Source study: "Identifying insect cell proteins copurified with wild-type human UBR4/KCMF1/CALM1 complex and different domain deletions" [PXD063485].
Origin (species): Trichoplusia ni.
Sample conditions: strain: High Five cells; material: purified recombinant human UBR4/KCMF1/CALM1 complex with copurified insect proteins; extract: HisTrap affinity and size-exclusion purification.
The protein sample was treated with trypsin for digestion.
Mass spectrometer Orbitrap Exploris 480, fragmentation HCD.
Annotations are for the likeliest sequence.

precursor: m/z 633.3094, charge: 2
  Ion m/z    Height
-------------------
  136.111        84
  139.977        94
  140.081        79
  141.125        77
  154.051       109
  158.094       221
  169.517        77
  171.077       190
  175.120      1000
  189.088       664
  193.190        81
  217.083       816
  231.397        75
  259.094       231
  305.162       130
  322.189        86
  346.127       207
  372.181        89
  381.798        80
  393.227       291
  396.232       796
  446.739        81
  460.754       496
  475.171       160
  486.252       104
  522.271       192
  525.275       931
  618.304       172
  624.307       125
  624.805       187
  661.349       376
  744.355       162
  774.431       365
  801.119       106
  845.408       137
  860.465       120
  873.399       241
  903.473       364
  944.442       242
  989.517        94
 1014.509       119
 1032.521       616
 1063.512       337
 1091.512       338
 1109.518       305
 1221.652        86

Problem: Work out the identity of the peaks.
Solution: 175.120: y1, 322.189: y2, 393.227: y3, 522.271: y4, 396.232: y6^2, 460.754: y7^2, 525.275: y8^2, 217.083: b2, 346.127: b3, 475.171: b4, 744.355: b6, 873.399: b7, 944.442: b8, 1091.512: b9, 158.094: y1-NH3, 305.162: y2-NH3, 661.349: y5-NH3, 774.431: y6-NH3, 903.473: y7-NH3, 1032.521: y8-NH3, 189.088: a2, 845.408: a7, 1063.512: a9, 624.307: parent-H2O^2, 624.805: parent-NH3^2, 259.094: internal-EE, 372.181: internal-EEI

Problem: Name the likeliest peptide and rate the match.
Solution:
1. SEEEIREAFR, 99%

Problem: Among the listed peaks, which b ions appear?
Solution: b2, b3, b4, b6, b7, b8 and b9.

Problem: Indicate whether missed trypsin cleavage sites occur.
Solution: Missed after R6; count 1.

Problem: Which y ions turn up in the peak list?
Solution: y1, y2, y3, y4, y6, y7 and y8.